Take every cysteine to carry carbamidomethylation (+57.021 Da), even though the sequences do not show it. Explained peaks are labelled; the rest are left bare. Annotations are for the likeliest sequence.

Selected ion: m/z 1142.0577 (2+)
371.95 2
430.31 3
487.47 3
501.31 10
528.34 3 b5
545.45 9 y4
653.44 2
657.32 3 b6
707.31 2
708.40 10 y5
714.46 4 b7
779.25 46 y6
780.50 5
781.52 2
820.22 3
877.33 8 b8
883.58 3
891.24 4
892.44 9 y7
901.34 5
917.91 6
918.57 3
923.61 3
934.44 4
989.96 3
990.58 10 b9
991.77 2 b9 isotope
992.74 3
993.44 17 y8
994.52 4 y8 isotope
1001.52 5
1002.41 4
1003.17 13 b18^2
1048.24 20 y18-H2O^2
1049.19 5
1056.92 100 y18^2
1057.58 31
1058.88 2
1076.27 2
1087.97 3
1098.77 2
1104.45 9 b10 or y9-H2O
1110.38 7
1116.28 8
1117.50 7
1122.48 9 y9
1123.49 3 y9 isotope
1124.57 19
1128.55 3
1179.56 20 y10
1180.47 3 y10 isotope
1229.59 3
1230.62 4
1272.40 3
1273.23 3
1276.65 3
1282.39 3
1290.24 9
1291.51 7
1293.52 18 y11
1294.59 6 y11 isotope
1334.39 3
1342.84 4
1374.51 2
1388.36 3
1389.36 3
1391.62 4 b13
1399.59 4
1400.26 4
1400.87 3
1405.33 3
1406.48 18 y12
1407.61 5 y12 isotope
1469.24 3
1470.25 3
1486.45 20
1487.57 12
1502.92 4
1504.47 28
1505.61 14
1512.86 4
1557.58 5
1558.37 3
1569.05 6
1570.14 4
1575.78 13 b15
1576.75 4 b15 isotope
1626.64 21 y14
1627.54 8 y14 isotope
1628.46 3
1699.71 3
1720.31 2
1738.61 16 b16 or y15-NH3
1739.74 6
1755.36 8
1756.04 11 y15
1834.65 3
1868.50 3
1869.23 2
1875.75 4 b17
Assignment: AVPFIEGYLNGETIAYHEPY
Certainty: 99%
Other possibilities: none in contention
Modified residues: none
Monoisotopic mass: 2282.0895 Da
Mass error: +4.9 ppm
Matched intensity: 54%

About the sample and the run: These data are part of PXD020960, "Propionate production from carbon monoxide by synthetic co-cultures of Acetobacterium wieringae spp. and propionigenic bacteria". The study's record names Acetobacterium wieringae and Anaerotignum neopropionicum DSM 3847. Digestion was done with trypsin. The peptide ions were fragmented by CID; the mass spectrometer was LTQ Orbitrap. MS2 resolution: low (0.5 m/z tolerance).